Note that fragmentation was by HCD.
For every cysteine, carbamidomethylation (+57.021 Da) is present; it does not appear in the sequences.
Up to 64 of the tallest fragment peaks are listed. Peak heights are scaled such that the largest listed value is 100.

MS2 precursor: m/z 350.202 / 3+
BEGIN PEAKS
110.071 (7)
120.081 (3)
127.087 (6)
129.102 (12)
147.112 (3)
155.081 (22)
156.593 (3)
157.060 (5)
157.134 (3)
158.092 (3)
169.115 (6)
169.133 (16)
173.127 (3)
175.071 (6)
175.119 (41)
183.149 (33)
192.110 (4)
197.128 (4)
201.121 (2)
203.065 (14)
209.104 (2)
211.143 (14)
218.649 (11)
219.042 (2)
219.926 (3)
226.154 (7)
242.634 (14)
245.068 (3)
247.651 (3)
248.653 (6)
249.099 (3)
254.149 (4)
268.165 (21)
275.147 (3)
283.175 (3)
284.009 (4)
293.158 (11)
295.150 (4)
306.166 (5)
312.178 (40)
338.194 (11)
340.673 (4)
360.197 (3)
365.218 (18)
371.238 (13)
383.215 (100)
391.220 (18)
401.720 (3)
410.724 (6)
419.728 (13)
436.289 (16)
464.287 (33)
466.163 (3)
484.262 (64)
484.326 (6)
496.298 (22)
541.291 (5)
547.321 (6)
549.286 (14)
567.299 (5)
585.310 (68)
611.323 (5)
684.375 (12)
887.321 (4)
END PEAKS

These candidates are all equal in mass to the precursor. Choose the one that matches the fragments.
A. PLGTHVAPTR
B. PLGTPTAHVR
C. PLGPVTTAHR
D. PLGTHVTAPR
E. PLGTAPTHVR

C
Count the b and y ions that match: 5 for A, 5 for B, 16 for C, 5 for D and 5 for E.

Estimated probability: 0.99
Annotation: 383.215 is y3, 585.310 is y5, 484.262 is y4, 175.119 is y1, 312.178 is y2, 183.149 is a2, 464.287 is b5, 155.081 is int GP, 268.165 is b3, 365.218 is b4, 391.220 is y7++, 169.133 is int PV-CO, 436.289 is a5, 211.143 is b2, 242.634 is y4++, 419.728 is y8++, 684.375 is y6, 293.158 is y5++, 110.071 is imm(H), 547.321 is b6-H2O, 127.087 is int GP-CO, 410.724 is y8-H2O++, 567.299 is y5-H2O, 197.128 is int PV, 295.150 is y2-NH3, 192.110 is y3++, 254.149 is int GPV, 158.092 is y1-NH3, 156.593 is y2++, 173.127 is int VT-CO, 209.104 is int AH, 201.121 is int VT